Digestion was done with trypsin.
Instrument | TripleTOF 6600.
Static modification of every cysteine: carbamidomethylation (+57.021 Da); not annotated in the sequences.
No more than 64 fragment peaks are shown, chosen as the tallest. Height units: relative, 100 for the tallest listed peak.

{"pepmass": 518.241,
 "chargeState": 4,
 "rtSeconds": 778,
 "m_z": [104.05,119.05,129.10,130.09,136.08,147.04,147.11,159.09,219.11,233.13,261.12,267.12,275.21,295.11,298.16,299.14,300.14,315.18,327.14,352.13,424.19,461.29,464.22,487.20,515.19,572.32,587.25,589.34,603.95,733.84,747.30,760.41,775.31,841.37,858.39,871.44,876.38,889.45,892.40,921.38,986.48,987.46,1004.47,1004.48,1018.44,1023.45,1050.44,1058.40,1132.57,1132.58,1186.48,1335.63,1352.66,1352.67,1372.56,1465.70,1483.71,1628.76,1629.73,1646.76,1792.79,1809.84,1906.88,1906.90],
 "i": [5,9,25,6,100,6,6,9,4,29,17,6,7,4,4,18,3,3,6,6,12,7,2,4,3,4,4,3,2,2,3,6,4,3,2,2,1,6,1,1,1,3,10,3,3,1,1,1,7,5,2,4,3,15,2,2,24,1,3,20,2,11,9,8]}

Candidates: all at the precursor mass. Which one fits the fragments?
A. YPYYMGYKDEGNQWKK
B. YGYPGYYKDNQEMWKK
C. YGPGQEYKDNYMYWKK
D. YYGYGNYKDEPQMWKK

A: YPYYMGYKDEGNQWKK.

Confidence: 0.99
Peak assignments:
ion	m/z
imm(M)	104.05
y1-H2O	129.10
y1-NH3	130.09
imm(Y)	136.08
y1	147.11
imm(W)	159.09
a2	233.13
b2	261.12
YM-CO internal	267.12
y2	275.21
YM internal	295.11
YY-CO internal	299.14
GNQ internal	300.14
WK internal	315.18
YY internal	327.14
YMG internal	352.13
b3	424.19
y3	461.29
GYKD internal	464.22
YYMG internal	515.19
y4-NH3	572.32
b4	587.25
y4	589.34
y14^3	603.95
y12-NH3^2	733.84
y6	760.41
b6	775.31
y7-H2O	871.44
y7	889.45
y8-NH3	987.46
y8	1004.48
y9	1132.57
y11-NH3	1335.63
y11	1352.66
y12-H2O	1465.70
y12	1483.71
y13-H2O	1628.76
y13-NH3	1629.73
y13	1646.76
y14-NH3	1792.79
y14	1809.84
y15	1906.88